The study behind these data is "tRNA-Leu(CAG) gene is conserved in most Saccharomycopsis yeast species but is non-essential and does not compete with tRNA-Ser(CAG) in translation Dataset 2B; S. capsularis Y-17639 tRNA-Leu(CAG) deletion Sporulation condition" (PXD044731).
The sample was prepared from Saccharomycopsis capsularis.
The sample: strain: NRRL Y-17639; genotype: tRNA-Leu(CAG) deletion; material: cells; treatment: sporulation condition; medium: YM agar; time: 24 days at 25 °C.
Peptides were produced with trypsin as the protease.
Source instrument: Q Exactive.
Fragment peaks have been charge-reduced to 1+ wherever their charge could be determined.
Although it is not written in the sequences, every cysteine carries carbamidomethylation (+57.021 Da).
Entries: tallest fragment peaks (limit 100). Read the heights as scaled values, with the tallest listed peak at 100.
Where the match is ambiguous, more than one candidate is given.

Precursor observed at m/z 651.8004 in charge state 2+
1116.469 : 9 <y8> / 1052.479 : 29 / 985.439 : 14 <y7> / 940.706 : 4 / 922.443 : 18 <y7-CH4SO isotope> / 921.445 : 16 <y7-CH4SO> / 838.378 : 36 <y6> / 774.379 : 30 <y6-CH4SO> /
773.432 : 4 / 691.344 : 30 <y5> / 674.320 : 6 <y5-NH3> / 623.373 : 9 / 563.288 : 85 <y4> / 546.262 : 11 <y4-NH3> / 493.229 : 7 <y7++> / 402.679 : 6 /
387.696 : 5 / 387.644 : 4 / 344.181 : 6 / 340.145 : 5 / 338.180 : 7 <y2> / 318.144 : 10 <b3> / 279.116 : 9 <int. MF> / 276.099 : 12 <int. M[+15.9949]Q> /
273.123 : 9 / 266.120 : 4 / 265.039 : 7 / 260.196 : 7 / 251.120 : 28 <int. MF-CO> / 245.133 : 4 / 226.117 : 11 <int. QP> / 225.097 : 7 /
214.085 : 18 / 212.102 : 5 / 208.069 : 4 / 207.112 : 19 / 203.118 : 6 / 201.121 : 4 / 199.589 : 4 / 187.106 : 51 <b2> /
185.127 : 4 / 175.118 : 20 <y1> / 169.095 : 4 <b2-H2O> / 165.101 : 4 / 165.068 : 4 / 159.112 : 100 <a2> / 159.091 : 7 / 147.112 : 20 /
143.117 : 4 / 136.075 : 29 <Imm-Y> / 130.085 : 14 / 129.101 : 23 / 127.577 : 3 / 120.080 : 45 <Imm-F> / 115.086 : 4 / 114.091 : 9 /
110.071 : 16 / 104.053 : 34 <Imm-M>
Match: SVMFM[+15.9949]QPQYR 0.99
Modified residues: oxidation on M5
Formula: C57H87N15O16S2
Precursor mass error: -2.6 ppm
Share of listed intensity explained: 69%
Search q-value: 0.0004
From protein: HotDog ACOT-type domain-containing protein (DASC09_026820, A0AAV5QL57)
Precursor neutral mass: 1301.586 Da